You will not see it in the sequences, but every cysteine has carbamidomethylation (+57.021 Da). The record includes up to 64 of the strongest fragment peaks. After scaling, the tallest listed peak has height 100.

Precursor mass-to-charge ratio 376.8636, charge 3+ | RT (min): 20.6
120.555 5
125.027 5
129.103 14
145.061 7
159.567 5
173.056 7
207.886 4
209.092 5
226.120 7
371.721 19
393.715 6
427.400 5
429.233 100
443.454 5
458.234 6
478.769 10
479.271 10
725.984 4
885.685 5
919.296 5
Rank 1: DGVAARTPARD (0.90)
Mods: none
Bonds covered: 4 of 10
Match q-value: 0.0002
From protein: Eukaryotic translation initiation factor 3 subunit A (LOC113502878, A0A7E5WI27)
Observed mass: 1127.569 Da
Stretches of unproven order: D1-G2, A5-T7, P8-D11
Identified fragments:
120.555 5 n/a
125.027 5 n/a
129.103 14 n/a
145.061 7 a2
159.567 5 n/a
173.056 7 b2
207.886 4 n/a
209.092 5 n/a
226.120 7 n/a
371.721 19 n/a
393.715 6 y7^2+
427.400 5 n/a
429.233 100 y8^2+
443.454 5 n/a
458.234 6 y4
478.769 10 y9^2+
479.271 10 y9^2+ M+1
725.984 4 n/a
885.685 5 n/a
919.296 5 n/a

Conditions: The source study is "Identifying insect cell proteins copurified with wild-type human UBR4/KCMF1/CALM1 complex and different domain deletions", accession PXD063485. Sample source (organism): Trichoplusia ni. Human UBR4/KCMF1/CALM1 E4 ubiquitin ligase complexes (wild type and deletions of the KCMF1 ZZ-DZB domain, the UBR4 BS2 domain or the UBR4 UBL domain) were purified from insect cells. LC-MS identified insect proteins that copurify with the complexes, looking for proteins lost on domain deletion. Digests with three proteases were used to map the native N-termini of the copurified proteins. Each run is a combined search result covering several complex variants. Sample details: strain: High Five cells; material: purified recombinant human UBR4/KCMF1/CALM1 complex with copurified insect proteins; extract: HisTrap affinity and size-exclusion purification. The enzyme used for digestion was Asp-N. The instrument in this experiment was Orbitrap Exploris 480; ions were fragmented by HCD.